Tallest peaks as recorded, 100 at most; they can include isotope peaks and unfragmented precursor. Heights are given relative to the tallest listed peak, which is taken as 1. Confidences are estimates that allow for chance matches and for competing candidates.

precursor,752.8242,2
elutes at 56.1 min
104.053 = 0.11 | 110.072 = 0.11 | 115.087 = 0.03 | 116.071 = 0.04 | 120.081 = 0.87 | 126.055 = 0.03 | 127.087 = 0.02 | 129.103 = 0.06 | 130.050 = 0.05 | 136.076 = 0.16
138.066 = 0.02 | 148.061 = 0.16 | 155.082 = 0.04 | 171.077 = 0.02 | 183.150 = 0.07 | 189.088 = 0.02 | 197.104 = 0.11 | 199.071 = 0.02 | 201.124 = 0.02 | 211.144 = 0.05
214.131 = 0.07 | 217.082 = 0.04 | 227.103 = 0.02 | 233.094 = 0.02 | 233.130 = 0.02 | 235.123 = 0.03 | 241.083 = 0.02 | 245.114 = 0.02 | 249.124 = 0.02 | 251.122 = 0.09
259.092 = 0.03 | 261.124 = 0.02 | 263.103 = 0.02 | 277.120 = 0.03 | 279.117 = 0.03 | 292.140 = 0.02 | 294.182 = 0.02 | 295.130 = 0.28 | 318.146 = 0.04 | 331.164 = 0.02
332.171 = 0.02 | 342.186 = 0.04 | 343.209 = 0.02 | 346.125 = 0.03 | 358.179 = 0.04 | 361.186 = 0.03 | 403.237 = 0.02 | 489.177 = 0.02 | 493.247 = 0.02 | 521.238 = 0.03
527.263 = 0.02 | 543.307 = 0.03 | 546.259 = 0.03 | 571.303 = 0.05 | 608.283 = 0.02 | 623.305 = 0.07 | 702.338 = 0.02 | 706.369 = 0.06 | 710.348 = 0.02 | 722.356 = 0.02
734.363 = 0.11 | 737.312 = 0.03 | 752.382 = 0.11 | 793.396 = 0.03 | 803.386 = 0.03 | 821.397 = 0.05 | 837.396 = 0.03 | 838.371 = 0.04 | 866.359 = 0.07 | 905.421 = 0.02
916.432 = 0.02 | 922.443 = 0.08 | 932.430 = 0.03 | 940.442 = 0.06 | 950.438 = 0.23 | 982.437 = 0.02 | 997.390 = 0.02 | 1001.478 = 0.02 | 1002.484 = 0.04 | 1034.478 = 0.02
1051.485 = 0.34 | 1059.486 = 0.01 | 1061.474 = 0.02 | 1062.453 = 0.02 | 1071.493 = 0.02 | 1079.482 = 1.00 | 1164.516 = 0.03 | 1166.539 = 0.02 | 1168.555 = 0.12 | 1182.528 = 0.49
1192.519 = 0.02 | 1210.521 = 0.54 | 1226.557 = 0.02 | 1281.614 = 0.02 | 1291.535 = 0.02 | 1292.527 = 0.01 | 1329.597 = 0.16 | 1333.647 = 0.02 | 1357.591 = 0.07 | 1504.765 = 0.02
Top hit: GRPPYYSEEMFE
Assignment confidence: 99%
Molecular formula: C68H93N15O22S | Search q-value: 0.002 | From protein: Enamelin (ENAM, Q9NRM1) | Neutral mass: 1503.634 Da
Peak assignments: 148.061 -> y1+ +E | 295.130 -> y2+ +F | 214.131 -> b2+ +GR | 571.303 -> b5+ +PPY | 734.363 -> b6+ +Y | 821.397 -> b7+ +S | 950.438 -> b8+ +E | 1079.482 -> b9+ +E | 1210.521 -> b10+ +M | 1357.591 -> b11+ +F | 130.050 -> y1-H2O+ | 277.120 -> y2-H2O+ | 197.104 -> b2-NH3+ | 803.386 -> b7-H2O+ | 932.430 -> b8-H2O+ | 1061.474 -> b9-H2O+ | 1062.453 -> b9-NH3+ | 1192.519 -> b10-H2O+ | 543.307 -> a5+ | 706.369 -> a6+ | 793.396 -> a7+ | 922.443 -> a8+ | 1051.485 -> a9+ | 1182.528 -> a10+ | 1329.597 -> a11+ | 189.088 -> internal SE-CO | 199.071 -> internal SE-H2O | 217.082 -> internal SE | 233.130 -> internal PY-CO | 241.083 -> internal EE-H2O | 251.122 -> internal MF-CO | 259.092 -> internal EE | 261.124 -> internal PY | 279.117 -> internal MF | 346.125 -> internal SEE | 358.179 -> internal PPY | 521.238 -> internal PPYY | 737.312 -> internal PPYYSE | 104.053 -> M immonium | 120.081 -> F immonium | 136.076 -> Y immonium

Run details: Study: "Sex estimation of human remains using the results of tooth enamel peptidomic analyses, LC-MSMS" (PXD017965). The sample was sourced from Homo sapiens. The study tests whether LC-MS/MS peptidomics of tooth enamel can estimate the sex of human remains by detecting X- and Y-chromosome amelogenin peptides. Teeth from 23 individuals of different archaeological age, preservation state and tooth generation (deciduous and permanent) were acid-etched and analysed. Two teeth were etched three times in succession; the others were etched once. Experimental condition: material: tooth enamel (archaeological remains). Which protease was used? None; the peptides were measured undigested. What were the spectra measured on? Q Exactive.